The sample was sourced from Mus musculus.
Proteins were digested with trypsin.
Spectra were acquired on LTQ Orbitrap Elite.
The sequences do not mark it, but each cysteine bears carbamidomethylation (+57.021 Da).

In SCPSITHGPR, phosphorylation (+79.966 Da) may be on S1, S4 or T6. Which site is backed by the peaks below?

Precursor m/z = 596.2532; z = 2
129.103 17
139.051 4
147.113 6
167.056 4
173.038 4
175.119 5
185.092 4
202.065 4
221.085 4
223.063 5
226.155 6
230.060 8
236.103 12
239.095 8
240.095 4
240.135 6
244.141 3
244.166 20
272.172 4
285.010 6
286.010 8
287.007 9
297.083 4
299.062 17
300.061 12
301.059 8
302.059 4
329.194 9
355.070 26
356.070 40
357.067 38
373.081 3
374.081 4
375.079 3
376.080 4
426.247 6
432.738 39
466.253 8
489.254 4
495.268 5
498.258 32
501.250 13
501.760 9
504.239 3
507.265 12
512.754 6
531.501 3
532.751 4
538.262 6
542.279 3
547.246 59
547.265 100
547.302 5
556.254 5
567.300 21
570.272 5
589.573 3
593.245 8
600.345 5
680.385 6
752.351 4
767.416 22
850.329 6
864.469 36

Result: site S1, S(+79.97)CPSITHGPR. Evidence: y(8)^2 at 432.738, y(7) at 767.416 and y(8) at 864.469. Fits S1. Does not fit S4. Supporting ion data: y(8)^2 at 432.738, y(7) at 767.416 and y(8) at 864.469. Fit: S1, not T6.

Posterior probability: 0.99
What each peak is: y(1) = 175.12, b(2)-H3PO4 = 230.06, y(2) = 272.17, y(3) = 329.19, y(8)^2 = 432.74, y(4) = 466.25, y(9)-NH3^2 = 504.24, y(9)^2 = 512.75, p-H3PO4^2 = 547.27, y(5) = 567.30, y(6) = 680.39, y(7) = 767.42, y(8) = 864.47